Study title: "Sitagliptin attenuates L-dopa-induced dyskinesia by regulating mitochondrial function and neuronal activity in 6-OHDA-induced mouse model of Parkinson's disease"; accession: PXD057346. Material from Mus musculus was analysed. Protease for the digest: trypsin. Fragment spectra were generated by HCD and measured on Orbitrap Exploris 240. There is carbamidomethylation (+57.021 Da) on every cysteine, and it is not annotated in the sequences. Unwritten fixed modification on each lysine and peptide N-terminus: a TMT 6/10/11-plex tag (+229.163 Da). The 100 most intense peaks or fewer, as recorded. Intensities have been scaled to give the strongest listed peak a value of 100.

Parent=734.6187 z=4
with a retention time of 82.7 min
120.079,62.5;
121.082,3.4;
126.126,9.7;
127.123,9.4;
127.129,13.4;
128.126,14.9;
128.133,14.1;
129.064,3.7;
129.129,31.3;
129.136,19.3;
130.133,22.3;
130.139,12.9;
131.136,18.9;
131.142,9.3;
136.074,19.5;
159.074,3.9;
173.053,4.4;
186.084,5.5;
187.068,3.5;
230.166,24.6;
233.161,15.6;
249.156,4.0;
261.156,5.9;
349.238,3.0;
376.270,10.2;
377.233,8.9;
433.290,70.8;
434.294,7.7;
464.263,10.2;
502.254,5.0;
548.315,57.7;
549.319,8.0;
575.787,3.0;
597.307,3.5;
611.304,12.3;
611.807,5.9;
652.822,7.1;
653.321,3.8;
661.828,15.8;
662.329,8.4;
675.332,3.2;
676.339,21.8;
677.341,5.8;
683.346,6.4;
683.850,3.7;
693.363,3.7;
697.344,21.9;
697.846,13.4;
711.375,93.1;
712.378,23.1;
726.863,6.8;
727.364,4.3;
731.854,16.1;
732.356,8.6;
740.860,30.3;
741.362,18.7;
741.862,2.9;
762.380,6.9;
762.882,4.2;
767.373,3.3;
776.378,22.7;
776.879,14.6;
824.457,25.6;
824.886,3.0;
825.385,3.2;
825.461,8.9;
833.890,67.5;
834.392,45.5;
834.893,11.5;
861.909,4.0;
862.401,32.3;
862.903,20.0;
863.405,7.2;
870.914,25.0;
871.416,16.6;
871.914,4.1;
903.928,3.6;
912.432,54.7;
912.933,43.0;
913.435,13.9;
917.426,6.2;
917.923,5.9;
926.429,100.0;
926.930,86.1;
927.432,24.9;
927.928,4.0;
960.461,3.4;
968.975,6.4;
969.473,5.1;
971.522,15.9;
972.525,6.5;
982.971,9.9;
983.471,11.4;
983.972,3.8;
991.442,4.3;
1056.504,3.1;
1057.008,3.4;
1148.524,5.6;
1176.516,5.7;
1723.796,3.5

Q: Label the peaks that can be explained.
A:
- y1, 376.270
- y2, 433.290
- y3, 548.315
- y4, 711.375
- y5, 824.457
- y6, 971.522
- b1, 377.233
- b2, 464.263
- b4, 676.339
- b7^2, 502.254
- b8^2, 575.787
- b9^2, 611.304
- b10^2, 661.828
- b11^2, 697.344
- b12^2, 740.860
- b13^2, 776.378
- b14^2, 833.890
- b15, 1723.796
- b15^2, 862.401
- b16^2, 926.429
- b17^2, 982.971
- b18^2, 1056.504
- y4-H2O, 693.363
- b10-H2O^2, 652.822
- b12-H2O^2, 731.854
- b13-H2O^2, 767.373
- b14-H2O^2, 824.886
- b16-H2O^2, 917.426
- a1, 349.238
- AS internal, 159.074
- DG internal, 173.053
- GQ internal, 186.084
- AD internal, 187.068
- IF-CO internal, 233.161
- IF internal, 261.156
- imm(F), 120.079
- imm(Y), 136.074
- tag ion, 230.166
- reporter ion, 126.126
- reporter ion, 127.123
- reporter ion, 127.129
- reporter ion, 128.126
- reporter ion, 128.133
- reporter ion, 129.129
- reporter ion, 129.136
- reporter ion, 130.133
- reporter ion, 130.139
- reporter ion, 131.136
- reporter ion, 131.142
- imm(F) 13C, 121.082
- y2 13C, 434.294
- y3 13C, 549.319
- b9^2 13C, 611.807
- b10-H2O^2 13C, 653.321
- b10^2 13C, 662.329
- b4 13C, 677.341
- b11^2 13C, 697.846
- y4 13C, 712.378
- b12-H2O^2 13C, 732.356
- b12^2 13C, 741.362
- b12^2 13C2, 741.862
- b13^2 13C, 776.879
- b14-H2O^2 13C, 825.385
- y5 13C, 825.461
- b14^2 13C, 834.392
- b14^2 13C2, 834.893
- b15^2 13C, 862.903
- b15^2 13C2, 863.405
- b16-H2O^2 13C, 917.923
- b16^2 13C, 926.930
- b16^2 13C2, 927.432
- b16^2 13C3, 927.928
- y6 13C, 972.525
- b17^2 13C, 983.471
- b17^2 13C2, 983.972
- b18^2 13C, 1057.008

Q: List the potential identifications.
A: FSPDGNRFATASADGQIFIYDGK
ID confidence: very strong, 99%